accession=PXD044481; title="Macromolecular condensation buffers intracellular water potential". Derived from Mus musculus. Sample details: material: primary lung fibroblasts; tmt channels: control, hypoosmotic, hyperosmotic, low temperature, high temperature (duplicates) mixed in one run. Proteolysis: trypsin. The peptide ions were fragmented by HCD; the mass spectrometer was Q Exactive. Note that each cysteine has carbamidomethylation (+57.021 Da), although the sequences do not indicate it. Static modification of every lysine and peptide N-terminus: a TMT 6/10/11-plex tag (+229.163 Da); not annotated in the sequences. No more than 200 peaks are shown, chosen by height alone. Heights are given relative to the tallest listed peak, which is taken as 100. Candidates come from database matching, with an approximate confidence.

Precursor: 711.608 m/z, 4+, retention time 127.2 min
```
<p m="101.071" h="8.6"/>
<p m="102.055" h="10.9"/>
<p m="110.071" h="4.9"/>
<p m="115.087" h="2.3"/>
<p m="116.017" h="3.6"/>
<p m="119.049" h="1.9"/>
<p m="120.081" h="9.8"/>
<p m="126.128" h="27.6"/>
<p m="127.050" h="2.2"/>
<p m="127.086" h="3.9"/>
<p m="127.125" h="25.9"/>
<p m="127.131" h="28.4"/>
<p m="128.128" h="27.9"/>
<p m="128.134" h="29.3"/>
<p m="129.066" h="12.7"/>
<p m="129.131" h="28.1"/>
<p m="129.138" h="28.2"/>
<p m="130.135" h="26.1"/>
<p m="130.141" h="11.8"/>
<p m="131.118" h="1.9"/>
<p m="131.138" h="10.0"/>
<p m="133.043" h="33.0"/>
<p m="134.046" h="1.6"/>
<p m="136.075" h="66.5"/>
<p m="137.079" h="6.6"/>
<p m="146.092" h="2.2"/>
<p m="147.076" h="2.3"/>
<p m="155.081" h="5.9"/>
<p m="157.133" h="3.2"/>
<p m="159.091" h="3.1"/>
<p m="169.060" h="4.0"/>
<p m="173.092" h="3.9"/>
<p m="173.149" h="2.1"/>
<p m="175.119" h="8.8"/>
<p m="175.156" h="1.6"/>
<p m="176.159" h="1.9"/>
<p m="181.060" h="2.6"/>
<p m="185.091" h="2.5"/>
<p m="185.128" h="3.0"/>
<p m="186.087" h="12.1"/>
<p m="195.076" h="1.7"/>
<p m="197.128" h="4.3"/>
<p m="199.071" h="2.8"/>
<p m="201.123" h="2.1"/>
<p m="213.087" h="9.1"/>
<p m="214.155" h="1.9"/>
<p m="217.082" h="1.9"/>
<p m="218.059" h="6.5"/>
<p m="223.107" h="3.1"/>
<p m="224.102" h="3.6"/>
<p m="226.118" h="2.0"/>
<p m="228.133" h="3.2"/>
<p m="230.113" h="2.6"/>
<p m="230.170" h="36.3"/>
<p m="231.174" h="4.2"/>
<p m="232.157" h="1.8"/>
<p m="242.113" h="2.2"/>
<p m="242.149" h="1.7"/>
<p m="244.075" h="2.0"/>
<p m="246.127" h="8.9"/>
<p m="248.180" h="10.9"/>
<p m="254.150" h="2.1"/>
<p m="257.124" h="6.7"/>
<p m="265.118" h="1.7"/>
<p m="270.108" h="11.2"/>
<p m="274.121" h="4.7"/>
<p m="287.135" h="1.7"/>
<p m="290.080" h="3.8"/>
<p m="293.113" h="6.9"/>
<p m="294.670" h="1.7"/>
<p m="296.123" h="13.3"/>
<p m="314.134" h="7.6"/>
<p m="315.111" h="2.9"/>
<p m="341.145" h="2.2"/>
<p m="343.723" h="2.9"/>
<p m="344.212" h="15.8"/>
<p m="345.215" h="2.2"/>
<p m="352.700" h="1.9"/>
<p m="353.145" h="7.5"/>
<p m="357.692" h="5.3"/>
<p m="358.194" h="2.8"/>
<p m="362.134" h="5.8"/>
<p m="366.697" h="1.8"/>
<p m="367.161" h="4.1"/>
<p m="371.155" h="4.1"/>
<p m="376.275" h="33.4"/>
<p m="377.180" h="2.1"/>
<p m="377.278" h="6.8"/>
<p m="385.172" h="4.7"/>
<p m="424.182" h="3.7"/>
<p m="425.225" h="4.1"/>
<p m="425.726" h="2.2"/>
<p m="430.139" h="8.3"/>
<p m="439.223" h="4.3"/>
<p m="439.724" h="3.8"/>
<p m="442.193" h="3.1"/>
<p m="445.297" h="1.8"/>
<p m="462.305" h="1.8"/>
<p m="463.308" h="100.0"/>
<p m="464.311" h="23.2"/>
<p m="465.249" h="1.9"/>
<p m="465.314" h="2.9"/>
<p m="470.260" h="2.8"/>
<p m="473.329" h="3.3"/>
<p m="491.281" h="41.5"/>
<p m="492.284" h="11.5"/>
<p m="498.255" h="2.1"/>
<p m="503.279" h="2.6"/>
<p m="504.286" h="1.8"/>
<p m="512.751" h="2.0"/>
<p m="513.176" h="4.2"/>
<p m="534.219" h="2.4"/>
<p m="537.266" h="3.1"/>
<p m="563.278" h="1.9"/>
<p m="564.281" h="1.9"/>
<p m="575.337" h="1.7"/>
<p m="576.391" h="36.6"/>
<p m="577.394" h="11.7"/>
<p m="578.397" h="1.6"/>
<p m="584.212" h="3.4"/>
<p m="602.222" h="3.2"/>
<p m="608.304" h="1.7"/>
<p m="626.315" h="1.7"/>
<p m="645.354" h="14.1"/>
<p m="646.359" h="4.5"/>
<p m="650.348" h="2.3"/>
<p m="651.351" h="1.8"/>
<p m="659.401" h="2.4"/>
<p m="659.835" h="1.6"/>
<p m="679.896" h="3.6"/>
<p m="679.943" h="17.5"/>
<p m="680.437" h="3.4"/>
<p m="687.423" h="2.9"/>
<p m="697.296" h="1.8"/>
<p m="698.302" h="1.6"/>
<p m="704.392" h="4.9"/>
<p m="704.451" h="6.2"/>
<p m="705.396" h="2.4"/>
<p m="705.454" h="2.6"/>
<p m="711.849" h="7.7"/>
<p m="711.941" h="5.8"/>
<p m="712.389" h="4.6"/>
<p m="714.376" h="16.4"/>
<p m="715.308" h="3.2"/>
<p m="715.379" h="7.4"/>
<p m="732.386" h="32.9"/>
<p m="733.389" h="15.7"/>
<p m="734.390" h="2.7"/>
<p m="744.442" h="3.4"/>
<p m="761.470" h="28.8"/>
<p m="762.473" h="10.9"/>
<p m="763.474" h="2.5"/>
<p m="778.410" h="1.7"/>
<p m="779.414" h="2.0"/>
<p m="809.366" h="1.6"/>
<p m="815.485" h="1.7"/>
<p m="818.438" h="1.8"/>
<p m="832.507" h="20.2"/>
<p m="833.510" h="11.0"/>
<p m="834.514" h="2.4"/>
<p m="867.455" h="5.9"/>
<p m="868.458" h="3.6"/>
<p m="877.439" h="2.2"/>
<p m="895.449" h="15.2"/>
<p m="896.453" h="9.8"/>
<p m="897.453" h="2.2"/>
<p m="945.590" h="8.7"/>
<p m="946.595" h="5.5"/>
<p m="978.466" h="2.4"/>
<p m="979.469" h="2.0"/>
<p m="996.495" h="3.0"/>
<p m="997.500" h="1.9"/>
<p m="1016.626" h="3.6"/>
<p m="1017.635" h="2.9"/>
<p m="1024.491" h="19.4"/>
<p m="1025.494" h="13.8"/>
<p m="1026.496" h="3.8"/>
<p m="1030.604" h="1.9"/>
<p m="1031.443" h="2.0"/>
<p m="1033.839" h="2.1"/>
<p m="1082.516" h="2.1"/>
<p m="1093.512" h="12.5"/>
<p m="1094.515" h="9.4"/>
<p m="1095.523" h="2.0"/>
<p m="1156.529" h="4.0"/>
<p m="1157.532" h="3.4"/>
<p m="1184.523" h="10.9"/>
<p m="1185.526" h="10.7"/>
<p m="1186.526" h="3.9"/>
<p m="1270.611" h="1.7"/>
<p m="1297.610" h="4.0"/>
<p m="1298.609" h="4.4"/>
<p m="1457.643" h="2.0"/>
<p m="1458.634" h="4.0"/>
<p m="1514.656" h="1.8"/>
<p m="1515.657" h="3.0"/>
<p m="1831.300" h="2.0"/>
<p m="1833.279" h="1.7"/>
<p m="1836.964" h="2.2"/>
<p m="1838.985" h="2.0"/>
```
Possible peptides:
1. NFPGSYECICGPDTALAGQISK: 99%
PTMs: only the fixed ones
Theoretical neutral mass: 2842.4035 Da
Residues whose order the peaks leave open: P3-G4, P12-T14
Matched peaks: 101.071 is imm. Q, 102.055 is imm. E, 120.081 is imm. F, 126.128 is tag reporter, 127.086 is int. PG-CO, 127.125 is tag reporter, 127.131 is tag reporter, 128.128 is tag reporter, 128.134 is tag reporter, 129.066 is int. AG, 129.131 is tag reporter, 129.138 is tag reporter, 130.135 is tag reporter, 130.141 is tag reporter, 131.138 is tag reporter, 133.043 is imm. C(cam), 134.046 is imm. C(cam) M+1, 136.075 is imm. Y, 137.079 is imm. Y M+1, 155.081 is int. PG, 157.133 is int. AL-CO, 173.092 is int. TA, 185.091 is int. PD-CO, 185.128 is int. AL, 186.087 is int. GQ, 199.071 is int. DT-H2O, 201.123 is int. IS, 213.087 is int. PD, 214.155 is int. QI-CO, 217.082 is int. DT, 218.059 is int. CG, 224.102 is int. PGS-H2O, 230.170 is tag ion, 231.174 is tag ion M+1, 232.157 is y2++, 242.113 is int. PGS, 242.149 is int. QI, 246.127 is int. CI-CO, 257.124 is int. AGQ, 265.118 is int. YE-CO, 270.108 is int. GPD, 274.121 is int. CI, 290.080 is int. EC, 293.113 is int. YE, 296.123 is int. PDT-H2O, 314.134 is int. PDT, 315.111 is int. CGP, 343.723 is y4-H2O++, 344.212 is b1, 345.215 is b1 M+1, 371.155 is int. GPDT, 376.275 is y1, 377.278 is y1 M+1, 385.172 is int. PDTA, 430.139 is int. CGPD, 445.297 is y2-H2O, 463.308 is y2, 464.311 is y2 M+1, 465.314 is y2 M+2, 491.281 is b2, 492.284 is b2 M+1, 498.255 is int. PDTAL, 534.219 is int. PGSYE, 576.391 is y3, 577.394 is y3 M+1, 578.397 is y3 M+2, 645.354 is b4, 646.359 is b4 M+1, 687.423 is y4-NH3, 704.392 is a5, 704.451 is y4, 705.396 is a5 M+1, 705.454 is y4 M+1, 714.376 is b5-H2O, 715.379 is b5-H2O M+1, 732.386 is b5, 733.389 is b5 M+1, 734.390 is b5 M+2, 744.442 is y5-NH3, 761.470 is y5, 762.473 is y5 M+1, 763.474 is y5 M+2, 815.485 is y6-NH3, 832.507 is y6, 833.510 is y6 M+1, 834.514 is y6 M+2, 867.455 is a6, 868.458 is a6 M+1, 877.439 is b6-H2O, 895.449 is b6, 896.453 is b6 M+1, 897.453 is b6 M+2, 945.590 is y7, 946.595 is y7 M+1, 996.495 is a7, 997.500 is a7 M+1, 1016.626 is y8, 1017.635 is y8 M+1, 1024.491 is b7, 1025.494 is b7 M+1, 1026.496 is b7 M+2, 1156.529 is a8, 1157.532 is a8 M+1, 1184.523 is b8, 1185.526 is b8 M+1, 1186.526 is b8 M+2, 1297.610 is b9, 1298.609 is b9 M+1, 1457.643 is b10, 1514.656 is b11, 1515.657 is b11 M+1